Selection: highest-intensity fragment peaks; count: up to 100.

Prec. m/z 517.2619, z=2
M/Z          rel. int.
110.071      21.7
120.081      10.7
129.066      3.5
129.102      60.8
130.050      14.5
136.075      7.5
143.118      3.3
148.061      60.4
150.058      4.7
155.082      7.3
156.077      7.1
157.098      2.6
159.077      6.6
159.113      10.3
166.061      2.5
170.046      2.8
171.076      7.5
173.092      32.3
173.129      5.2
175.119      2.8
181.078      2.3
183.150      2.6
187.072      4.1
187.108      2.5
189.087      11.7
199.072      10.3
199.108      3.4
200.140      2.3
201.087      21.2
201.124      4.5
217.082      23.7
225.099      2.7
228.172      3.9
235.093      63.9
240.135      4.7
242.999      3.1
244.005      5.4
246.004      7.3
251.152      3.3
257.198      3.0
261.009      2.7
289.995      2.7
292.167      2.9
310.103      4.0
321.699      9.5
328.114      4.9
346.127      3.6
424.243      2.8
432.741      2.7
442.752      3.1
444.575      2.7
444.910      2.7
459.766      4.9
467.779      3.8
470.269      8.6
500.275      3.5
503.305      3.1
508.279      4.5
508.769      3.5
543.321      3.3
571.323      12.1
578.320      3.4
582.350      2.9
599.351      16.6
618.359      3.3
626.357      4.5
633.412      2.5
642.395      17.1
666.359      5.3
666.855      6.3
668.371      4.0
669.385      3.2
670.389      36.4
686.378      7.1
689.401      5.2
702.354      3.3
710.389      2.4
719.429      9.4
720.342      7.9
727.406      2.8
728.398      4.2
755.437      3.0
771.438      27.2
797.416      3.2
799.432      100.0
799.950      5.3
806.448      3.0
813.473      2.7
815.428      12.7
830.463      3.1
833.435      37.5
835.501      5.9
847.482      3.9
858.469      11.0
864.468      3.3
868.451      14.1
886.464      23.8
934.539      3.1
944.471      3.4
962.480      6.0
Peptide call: AELRTVESE, high
PTMs: none | Chemical formula: C42H72N12O18 | Calculated monoisotopic mass: 1032.5088 Da | Precursor error: +0.5 ppm | Share of listed intensity explained: 56% | Bond coverage: 7 of 8 | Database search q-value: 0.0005 | Protein match: Proteasome activator complex subunit 3 (PSME3, P61289) | Location: 163-171 | Neutral mass: 1032.509 Da
Marked peaks: 799.432 is b7 | 235.093 is y2 | 148.061 is y1 | 833.435 is y7 | 670.389 is b6 | 173.092 is a2 | 771.438 is a7 | 886.464 is b8 | 217.082 is y2-H2O | 201.087 is b2 | 642.395 is a6 | 130.050 is y1-H2O | 868.451 is b8-H2O | 815.428 is y7-H2O | 571.323 is b5 | 858.469 is a8 | 470.269 is b4 | 962.480 is y8 | 173.129 is internal TV-CO | 201.124 is internal TV | 346.127 is y3-H2O | 944.471 is y8-H2O

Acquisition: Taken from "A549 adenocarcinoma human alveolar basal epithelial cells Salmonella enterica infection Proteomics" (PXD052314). Organisms in this study: Escherichia coli and Homo sapiens. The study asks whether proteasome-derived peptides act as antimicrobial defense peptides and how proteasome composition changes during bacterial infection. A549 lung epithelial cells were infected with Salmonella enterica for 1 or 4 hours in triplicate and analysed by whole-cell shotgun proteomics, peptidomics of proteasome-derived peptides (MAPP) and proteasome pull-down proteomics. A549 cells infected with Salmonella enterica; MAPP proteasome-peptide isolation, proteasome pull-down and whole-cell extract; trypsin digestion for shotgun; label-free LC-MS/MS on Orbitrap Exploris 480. Conditions of this sample: strain: A549; material: cells. Protease treatment was omitted before the peptides were measured. Fragmentation: HCD; instrument: Orbitrap Exploris 480.